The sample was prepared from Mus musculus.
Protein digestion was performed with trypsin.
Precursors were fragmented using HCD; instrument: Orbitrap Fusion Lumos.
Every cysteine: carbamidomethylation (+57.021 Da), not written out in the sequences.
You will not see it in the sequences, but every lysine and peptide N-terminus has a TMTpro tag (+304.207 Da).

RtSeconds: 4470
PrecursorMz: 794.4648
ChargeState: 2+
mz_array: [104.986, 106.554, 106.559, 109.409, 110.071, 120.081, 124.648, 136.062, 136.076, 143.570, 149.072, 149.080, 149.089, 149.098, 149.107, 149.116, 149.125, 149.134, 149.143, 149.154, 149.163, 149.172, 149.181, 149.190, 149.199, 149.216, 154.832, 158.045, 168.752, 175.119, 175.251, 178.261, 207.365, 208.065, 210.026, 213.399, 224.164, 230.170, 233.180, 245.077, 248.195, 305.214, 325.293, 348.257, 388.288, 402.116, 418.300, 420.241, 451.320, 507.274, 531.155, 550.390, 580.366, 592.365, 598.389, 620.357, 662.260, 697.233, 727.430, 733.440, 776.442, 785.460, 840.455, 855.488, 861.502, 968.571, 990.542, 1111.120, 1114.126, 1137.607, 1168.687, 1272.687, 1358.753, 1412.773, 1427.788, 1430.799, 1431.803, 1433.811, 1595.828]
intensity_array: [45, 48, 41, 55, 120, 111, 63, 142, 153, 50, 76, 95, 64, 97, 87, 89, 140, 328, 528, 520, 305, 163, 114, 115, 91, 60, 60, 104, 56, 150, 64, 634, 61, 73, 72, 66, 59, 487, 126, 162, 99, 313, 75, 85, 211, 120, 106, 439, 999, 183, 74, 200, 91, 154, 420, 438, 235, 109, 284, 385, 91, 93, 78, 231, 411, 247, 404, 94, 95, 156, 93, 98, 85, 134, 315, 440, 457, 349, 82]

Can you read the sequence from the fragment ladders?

The precursor appears at m/z 794.4648 with charge 2+; its neutral mass is 1586.915 Da.

y ladder, starting at 19.018 for water plus a proton, read from the C-terminus:
y1 451.320: +432.302 = K(+304.21)
y2 598.389: +147.069 = F
y3 727.430: +129.041 = E
y4 855.488: +128.058 = Q
y5 968.571: +113.083 = L/I
y7 1168.687: +200.116 = a gap that may be L/I + S, or T + V (this step gives no order)
What remains between the final y ion and the whole peptide (MH+)? 419.24 = D with the terminal +304.21

b series from the N-terminal end, starting value H+ (1.007):
b1 420.241: +419.234 = D with the terminal +304.21
b2 507.274: +87.033 = S
b3 620.357: +113.083 = L/I
b4 733.440: +113.083 = L/I
b5 861.502: +128.062 = Q
b6 990.542: +129.040 = E
b7 1137.607: +147.065 = F
From the last b ion to the whole peptide (MH+, less water): 432.30 = K(+304.21)

DSLLQEFK is the matched peptide, and its calculated mass is 1586.917 Da. Caveat: nothing in these steps tells L from I.

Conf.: 99%
Identified fragments: imm F at 120.08, tag ion at 305.21, b1 at 420.24, y1 at 451.32, b2 at 507.27, a3 at 592.37, y2 at 598.39, b3 at 620.36, y3 at 727.43, b4 at 733.44, precursor-H2O++ at 785.46, y4 at 855.49, b5 at 861.50, y5 at 968.57, b6 at 990.54, b7 at 1137.61, y7 at 1168.69